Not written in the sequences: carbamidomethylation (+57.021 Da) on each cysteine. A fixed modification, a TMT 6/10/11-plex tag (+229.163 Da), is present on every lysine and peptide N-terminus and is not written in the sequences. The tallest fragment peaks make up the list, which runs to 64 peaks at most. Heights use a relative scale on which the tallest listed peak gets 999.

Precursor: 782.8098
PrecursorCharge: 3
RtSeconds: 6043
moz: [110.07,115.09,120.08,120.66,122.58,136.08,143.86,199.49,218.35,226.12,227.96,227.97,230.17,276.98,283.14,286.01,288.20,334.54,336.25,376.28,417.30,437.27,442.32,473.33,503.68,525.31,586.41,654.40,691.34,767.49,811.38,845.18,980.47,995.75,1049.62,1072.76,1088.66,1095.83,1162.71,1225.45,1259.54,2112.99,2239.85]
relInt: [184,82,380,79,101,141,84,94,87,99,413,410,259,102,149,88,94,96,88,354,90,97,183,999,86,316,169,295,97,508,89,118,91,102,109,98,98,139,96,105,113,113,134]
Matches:
* IVPDLPQGLLEGADLLPK, probability 0.90
Modified residues: only the fixed ones; Chemical formula: C103[13C]8H186N22[15N]2O30; Backbone bonds with an ion: 8 of 17; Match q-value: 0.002; Taxon: Drosophila melanogaster
Matched peaks: y2 = 473.33, b5 = 767.49, y1 = 376.28, b4 = 654.40, whole tag = 230.17, b2 = 442.32, y3 = 586.41, internal PQG = 283.14, b8 = 1049.62, b9 = 1162.71

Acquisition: The sample analysed here came from Drosophila melanogaster. Sample details: material: embryos; time: 18-24 h after egg laying; extract: anti-HA immunoprecipitation; mixed conditions: BRWD3-HA IP and Oregon-R control IP, 3 replicates each. Proteins were subjected to digestion with trypsin. Fragmentation by HCD; spectra measured on Orbitrap Fusion.